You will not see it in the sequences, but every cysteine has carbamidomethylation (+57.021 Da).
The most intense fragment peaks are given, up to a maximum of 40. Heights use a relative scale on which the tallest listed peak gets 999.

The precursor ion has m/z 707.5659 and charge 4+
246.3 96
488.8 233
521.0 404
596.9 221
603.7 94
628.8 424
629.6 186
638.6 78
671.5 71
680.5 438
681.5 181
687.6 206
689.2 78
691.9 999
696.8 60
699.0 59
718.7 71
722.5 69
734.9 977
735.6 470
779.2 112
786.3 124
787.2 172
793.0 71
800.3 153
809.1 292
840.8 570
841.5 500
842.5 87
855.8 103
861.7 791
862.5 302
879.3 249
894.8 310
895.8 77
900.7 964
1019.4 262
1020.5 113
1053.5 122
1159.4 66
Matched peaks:
y2: 246.3
y8(2+): 521.0
y10(2+): 628.8
y12(2+): 734.9
y14(2+): 840.8
y15(3+): 603.7
y18(2+): 1053.5
y20(3+): 800.3
y23(3+): 900.7
b6: 722.5
b9: 1019.4
b12(2+): 680.5
b14(2+): 786.3
b16(2+): 894.8
b16(3+): 596.9
b22(3+): 861.7
y18-18(3+): 696.8
b12-18(2+): 671.5
b9 isotope: 1020.5
Likeliest peptide: KDGEYEPAEKPDPDTDYM[Oxidation]RAQEAR [fairly high, 90%]
Mods: oxidation on M18
Molecular formula: C118H179N33O46S
Theoretical neutral mass: 2826.2403 Da
Explained intensity: 58%
Cleavages seen: 9 of 23
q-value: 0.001
Neutral mass: 2826.234 Da

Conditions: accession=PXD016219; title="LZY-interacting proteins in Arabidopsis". Organism(s): Arabidopsis thaliana. Recorded for this sample: material: whole seedlings; time: 2 weeks old; extract: anti-GFP immunoprecipitate. Digest: trypsin. Note that the instrument was LTQ Orbitrap. Fragment m/z values are accurate only to about 0.5.